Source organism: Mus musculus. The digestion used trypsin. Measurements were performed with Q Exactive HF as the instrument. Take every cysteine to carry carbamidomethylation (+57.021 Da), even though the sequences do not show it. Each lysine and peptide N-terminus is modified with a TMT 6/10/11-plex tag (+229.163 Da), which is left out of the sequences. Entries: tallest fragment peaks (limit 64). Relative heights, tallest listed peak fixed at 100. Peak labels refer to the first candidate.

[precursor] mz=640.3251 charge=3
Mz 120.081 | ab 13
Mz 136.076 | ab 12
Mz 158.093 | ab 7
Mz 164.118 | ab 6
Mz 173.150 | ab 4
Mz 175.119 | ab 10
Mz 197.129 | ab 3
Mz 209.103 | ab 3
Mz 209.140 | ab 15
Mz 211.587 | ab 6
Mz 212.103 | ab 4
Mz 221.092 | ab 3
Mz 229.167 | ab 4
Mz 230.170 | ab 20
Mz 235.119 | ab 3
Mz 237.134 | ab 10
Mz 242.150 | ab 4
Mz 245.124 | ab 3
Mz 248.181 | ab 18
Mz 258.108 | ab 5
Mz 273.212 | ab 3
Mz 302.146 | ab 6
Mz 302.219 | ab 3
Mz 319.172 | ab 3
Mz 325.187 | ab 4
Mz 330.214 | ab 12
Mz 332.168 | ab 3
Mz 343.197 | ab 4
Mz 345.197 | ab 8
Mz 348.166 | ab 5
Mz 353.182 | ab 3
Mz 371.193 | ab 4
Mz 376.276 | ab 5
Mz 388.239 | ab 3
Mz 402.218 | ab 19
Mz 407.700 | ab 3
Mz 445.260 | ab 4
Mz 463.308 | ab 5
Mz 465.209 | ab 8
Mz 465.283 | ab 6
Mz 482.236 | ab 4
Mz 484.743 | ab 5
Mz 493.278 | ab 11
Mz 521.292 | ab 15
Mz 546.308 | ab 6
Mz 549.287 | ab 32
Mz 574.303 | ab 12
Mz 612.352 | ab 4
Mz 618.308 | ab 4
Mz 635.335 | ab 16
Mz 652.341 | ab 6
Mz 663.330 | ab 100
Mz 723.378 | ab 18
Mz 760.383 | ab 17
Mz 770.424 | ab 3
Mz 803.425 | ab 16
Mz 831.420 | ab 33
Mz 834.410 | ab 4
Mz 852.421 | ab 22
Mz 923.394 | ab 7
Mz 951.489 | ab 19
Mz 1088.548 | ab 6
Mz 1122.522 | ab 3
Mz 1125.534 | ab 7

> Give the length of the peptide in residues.
It has 16 residues.

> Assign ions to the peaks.
120.081 -> imm. F, 136.076 -> imm. Y, 158.093 -> y1-NH3, 175.119 -> y1, 209.103 -> int AH, 209.140 -> int HV-CO, 212.103 -> int NP, 221.092 -> int YG, 230.170 -> tag ion, 237.134 -> int HV, 242.150 -> int AGL, 245.124 -> y2-NH3, 258.108 -> int EAG, 302.146 -> y3-NH3, 319.172 -> y3, 345.197 -> b1, 371.193 -> int EAGL, 402.218 -> b2, 465.209 -> y4-NH3, 482.236 -> y4, 484.743 -> b7++, 521.292 -> a3, 549.287 -> b3, 635.335 -> a4, 652.341 -> y6, 663.330 -> b4, 723.378 -> y7, 760.383 -> b5, 803.425 -> a6, 831.420 -> b6, 834.410 -> y8-H2O, 852.421 -> y8, 951.489 -> y9, 1088.548 -> y10

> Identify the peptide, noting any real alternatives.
{"DGFNPAHVEAGLYGSR": 0.99}

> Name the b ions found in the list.
b1, b2, b3, b4, b5, b6 and b7.